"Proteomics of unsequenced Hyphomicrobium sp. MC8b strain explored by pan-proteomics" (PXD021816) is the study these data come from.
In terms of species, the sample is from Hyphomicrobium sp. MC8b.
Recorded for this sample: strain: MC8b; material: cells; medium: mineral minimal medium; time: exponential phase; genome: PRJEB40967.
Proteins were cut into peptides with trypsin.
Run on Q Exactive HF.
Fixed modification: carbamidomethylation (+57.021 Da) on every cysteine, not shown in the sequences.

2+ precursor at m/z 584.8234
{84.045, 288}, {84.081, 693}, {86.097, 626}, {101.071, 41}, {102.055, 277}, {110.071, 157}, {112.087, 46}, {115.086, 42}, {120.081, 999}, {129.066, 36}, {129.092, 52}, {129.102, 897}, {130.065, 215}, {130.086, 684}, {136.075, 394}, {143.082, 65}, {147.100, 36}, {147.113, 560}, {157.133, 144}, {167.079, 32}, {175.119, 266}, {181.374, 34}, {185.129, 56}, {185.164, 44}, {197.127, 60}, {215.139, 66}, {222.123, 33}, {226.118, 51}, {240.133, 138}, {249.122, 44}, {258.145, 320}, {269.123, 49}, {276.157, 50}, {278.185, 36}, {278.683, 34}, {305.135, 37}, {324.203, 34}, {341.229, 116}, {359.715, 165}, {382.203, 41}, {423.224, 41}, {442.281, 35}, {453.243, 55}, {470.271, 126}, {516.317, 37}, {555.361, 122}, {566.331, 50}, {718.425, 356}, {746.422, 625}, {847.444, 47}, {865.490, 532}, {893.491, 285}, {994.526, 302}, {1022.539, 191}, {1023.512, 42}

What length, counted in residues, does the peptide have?
Number of residues: 9.

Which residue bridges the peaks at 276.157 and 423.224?
The distance between the peaks is 147.067, which fits the residue mass of phenylalanine (F), 147.068.

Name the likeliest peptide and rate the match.
ALRELYFEK
Estimated probability: 99%
Other possibilities: -

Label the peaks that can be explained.
84.045 = immonium E-H2O | 84.081 = immonium K-NH3 | 86.097 = immonium L/I | 102.055 = immonium E | 112.087 = immonium R-NH3 | 120.081 = immonium F | 129.102 = y1-H2O | 130.086 = y1-NH3 | 136.075 = immonium Y | 147.113 = y1 | 157.133 = a2 | 185.129 = b2 | 258.145 = y2-H2O | 276.157 = y2 | 324.203 = b3-NH3 | 341.229 = b3 | 423.224 = y3 | 453.243 = b4-NH3 | 470.271 = b4 | 566.331 = b5-NH3 | 718.425 = a6 | 746.422 = b6 | 865.490 = a7 | 893.491 = b7 | 1022.539 = b8